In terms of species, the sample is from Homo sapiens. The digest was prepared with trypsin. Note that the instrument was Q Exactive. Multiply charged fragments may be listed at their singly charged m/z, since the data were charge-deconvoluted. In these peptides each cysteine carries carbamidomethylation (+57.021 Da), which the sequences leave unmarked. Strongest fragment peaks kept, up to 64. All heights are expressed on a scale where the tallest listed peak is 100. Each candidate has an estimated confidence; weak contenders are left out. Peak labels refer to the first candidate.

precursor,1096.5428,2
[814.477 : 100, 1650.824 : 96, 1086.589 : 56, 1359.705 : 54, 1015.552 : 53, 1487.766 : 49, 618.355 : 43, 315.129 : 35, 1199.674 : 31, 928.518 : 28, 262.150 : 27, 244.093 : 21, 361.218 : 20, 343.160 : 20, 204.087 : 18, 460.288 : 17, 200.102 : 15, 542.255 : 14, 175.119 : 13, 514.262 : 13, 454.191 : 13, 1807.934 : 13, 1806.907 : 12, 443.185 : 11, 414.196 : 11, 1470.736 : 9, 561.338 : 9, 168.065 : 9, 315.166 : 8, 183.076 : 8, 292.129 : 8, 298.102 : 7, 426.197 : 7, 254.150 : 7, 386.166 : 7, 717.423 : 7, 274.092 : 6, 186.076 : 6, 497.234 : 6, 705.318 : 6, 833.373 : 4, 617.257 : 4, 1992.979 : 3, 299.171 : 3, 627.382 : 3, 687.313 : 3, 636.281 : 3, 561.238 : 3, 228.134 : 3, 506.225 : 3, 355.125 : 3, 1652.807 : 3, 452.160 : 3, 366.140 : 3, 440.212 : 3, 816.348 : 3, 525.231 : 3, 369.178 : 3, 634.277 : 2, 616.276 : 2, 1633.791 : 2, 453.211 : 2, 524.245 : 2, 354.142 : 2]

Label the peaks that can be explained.
y1 at 175.119 | y2 at 262.150 | y3 at 361.218 | y4 at 460.288 | y5 at 561.338 | y6 at 618.355 | y7 at 717.423 | y8 at 814.477 | y9 at 928.518 | y10 at 1015.552 | y11 at 1086.589 | y12 at 1199.674 | y13 at 1359.705 | y14 at 1487.766 | y15 at 1650.824 | y17 at 1806.907 | y19 at 1992.979 | b2 at 200.102 | b3 at 315.129 | b4 at 386.166 | b5 at 443.185 | b6 at 542.255 | b7 at 705.318 | b8 at 833.373 | y14-17 at 1470.736 | y15-17 at 1633.791 | b2-17 at 183.076 | b3-17 at 298.102 | b6-18 at 524.245 | b6-17 at 525.231 | b7-18 at 687.313 | b8-17 at 816.348 | a6 at 514.262 | AGV internal at 228.134 | QD internal at 244.093 | PVG internal at 254.150 | YQ internal at 292.129 | DAGV internal at 343.160 | YQC internal at 452.160

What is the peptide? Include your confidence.
1. AQDAGVYQCLASNPVGTVVSR: 99%

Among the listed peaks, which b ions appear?
b2, b3, b4, b5, b6, b7 and b8.

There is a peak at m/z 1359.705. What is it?
The peak at m/z 1359.705 is assigned to y13, which represents the last 13 residues (CLASNPVGTVVSR), charge 1+.